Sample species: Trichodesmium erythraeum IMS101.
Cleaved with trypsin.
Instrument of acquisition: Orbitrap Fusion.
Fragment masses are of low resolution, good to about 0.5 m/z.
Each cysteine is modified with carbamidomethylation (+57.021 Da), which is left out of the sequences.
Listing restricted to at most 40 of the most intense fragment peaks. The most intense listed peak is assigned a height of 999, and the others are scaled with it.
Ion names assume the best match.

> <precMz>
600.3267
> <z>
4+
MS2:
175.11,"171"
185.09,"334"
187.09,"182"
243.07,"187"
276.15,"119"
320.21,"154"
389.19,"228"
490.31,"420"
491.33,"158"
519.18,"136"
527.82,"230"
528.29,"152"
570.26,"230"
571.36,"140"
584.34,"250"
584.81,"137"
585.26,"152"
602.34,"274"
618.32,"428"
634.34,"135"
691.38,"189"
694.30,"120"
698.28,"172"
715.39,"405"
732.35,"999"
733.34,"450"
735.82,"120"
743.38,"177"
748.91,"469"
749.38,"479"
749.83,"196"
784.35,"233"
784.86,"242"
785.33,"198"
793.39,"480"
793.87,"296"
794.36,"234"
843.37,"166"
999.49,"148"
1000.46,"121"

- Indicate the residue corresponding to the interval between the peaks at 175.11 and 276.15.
  The gap equals 101.04 and corresponds to threonine (T), which has a residue mass of 101.05.

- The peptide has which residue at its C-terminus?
  R = arginine.

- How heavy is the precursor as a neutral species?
  2397.278 Da, obtained as 4 × (m/z − 1.00728).

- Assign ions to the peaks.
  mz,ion
175.11,y1
276.15,y2
389.19,y3
490.31,y4
618.32,y5
732.35,y6
793.87,y14(2+)
320.21,b2
602.34,b5
527.82,b9(2+)
584.81,b10(2+)
634.34,b11(2+)
691.38,b12(2+)
749.38,b13(2+)
784.35,b14(2+)
715.39,y6-NH3
999.49,y9-H2O
491.33,y4 iso1
733.34,y6 iso1

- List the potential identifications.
  RYPGKPINQIVDDAVNQTLTR, 0.99

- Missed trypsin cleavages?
  The number of missed sites is 1: after R1.

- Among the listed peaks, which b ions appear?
  b2, b5, b9, b10, b11, b12, b13 and b14.

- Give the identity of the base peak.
  m/z 732.35 is due to y6, that is, the last 6 residues (NQTLTR), charge 1+.

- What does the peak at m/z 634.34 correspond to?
  That peak, m/z 634.34, is b11(2+): the first 11 residues (RYPGKPINQIV), charge 2+.